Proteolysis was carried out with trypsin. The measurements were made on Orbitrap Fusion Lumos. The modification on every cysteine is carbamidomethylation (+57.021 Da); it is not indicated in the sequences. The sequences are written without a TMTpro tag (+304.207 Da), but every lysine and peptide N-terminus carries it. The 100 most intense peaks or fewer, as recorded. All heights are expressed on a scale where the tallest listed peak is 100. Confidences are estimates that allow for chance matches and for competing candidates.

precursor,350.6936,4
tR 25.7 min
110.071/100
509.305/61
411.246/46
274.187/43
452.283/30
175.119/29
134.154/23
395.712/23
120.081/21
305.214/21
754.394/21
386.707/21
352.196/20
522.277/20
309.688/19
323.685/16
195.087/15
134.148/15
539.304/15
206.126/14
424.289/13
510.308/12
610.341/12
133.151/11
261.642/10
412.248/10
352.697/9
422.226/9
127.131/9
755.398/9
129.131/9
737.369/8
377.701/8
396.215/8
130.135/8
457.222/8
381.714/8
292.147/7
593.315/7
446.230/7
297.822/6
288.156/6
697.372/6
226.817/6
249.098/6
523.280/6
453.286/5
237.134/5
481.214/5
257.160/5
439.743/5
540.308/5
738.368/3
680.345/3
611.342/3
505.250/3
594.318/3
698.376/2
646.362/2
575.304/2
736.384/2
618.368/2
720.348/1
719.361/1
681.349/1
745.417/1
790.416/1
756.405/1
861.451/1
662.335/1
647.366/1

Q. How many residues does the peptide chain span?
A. Residues: 10.

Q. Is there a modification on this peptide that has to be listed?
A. The answer is no.

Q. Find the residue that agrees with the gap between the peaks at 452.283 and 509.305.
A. Difference 57.022, in line with glycine (G) (residue mass 57.021).

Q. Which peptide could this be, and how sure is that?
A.
1. FGHGSAQHVR: firm

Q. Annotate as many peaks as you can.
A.
imm H	110.071
imm F	120.081
reporter	127.131
reporter	129.131
reporter	130.135
reporter	133.151
reporter	134.148
reporter	134.154
y1	175.119
internal GH	195.087
y3++	206.126
internal HV	237.134
y2-NH3	257.160
y4-NH3++	261.642
y2	274.187
y8+++	297.822
cleaved tag	305.214
b3++	323.685
y7++	377.701
b5-H2O++	386.707
b5++	395.712
b5++ isotope	396.215
y3	411.246
y3 isotope	412.248
b6-H2O++	422.226
a1	424.289
y8++	446.230
b1	452.283
b1 isotope	453.286
b2	509.305
b2 isotope	510.308
y4-NH3	522.277
y4-NH3 isotope	523.280
y4	539.304
y4 isotope	540.308
y5-NH3	593.315
y5-NH3 isotope	594.318
y5	610.341
y5 isotope	611.342
a3	618.368
b3	646.362
b3 isotope	647.366
y6-NH3	680.345
y6-NH3 isotope	681.349
y6	697.372
y6 isotope	698.376
y7-H2O	736.384
y7-NH3	737.369
y7-NH3 isotope	738.368
y7	754.394
y7 isotope	755.398
y7 2nd isotope	756.405
b5	790.416
b6	861.451

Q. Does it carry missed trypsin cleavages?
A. None present.

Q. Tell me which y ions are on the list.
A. y1, y2, y3, y4, y5, y6, y7 and y8.